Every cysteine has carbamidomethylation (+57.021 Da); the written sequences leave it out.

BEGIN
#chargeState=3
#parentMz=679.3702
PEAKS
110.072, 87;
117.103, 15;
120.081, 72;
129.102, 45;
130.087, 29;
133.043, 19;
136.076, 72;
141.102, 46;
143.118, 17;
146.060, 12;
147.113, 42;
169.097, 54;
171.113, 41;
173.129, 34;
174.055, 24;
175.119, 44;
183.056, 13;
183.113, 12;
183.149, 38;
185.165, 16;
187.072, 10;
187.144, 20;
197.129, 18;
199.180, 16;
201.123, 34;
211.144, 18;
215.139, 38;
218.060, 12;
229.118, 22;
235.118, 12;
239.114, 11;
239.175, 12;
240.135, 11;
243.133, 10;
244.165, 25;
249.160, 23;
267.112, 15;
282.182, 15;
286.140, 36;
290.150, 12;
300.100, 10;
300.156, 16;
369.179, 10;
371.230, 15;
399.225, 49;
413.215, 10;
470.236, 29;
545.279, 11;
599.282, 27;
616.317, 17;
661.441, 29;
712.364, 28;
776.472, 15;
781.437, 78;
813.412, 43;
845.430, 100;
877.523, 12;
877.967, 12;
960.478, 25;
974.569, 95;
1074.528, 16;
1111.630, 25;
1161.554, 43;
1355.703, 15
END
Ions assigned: 974.569 is y8, 110.072 is imm H, 120.081 is imm F, 136.076 is imm Y, 169.097 is b2, 141.102 is a2, 175.119 is y1, 661.441 is y5, 1111.630 is y9, 776.472 is y6, 282.182 is b3, 877.967 is y14^2, 877.523 is y7
Rank 1: APIYEHTLHPTDFLIIR, probability 0.99
Formula: C96H146N24O25; Theoretical neutral mass: 2035.0891 Da; Error: -0.2 ppm; Bond coverage: 8 of 16; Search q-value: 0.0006; Observed mass: 2035.089 Da; Order not shown by the fragments: A1-P2, Y4-L8, F13-I16

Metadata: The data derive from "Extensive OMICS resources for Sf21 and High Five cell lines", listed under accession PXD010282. Species in the dataset: Spodoptera frugiperda and Trichoplusia ni. The sample: strain: Sf21; material: cells; extract: tryptic peptides, high pH reversed-phase prefractionated; method: MaxQuant Andromeda peak list, HCD FTMS. Digestion of the proteins employed trypsin. Fragment m/z values are singly charged equivalents where a charge could be assigned, and as recorded otherwise.